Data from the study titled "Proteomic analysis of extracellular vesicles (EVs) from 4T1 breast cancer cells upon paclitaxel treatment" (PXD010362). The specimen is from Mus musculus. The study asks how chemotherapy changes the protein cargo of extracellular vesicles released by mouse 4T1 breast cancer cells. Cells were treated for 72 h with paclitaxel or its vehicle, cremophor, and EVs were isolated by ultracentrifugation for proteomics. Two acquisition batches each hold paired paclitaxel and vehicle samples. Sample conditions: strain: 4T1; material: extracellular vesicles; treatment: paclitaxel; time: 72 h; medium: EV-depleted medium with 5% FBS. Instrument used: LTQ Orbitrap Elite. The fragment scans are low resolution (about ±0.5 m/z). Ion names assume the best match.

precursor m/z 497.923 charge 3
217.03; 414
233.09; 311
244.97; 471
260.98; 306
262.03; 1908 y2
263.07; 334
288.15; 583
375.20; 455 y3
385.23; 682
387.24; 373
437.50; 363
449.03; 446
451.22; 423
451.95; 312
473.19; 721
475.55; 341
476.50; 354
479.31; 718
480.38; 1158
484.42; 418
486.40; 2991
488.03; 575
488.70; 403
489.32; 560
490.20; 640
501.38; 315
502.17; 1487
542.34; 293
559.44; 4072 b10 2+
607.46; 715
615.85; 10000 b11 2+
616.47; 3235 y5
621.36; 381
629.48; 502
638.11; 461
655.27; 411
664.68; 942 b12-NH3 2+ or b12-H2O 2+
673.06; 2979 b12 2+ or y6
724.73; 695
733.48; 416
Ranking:
- [Acetyl]-M[Oxidation]GDWSALGKLLDK	0.90
Modifications: acetylation on the N-terminus and oxidation on M1
Matched intensity: 55%
Cleavages seen: 3 of 12
Measured neutral mass: 1490.747 Da
Residues whose order the peaks leave open: M1-G8, K9-L10, D12-K13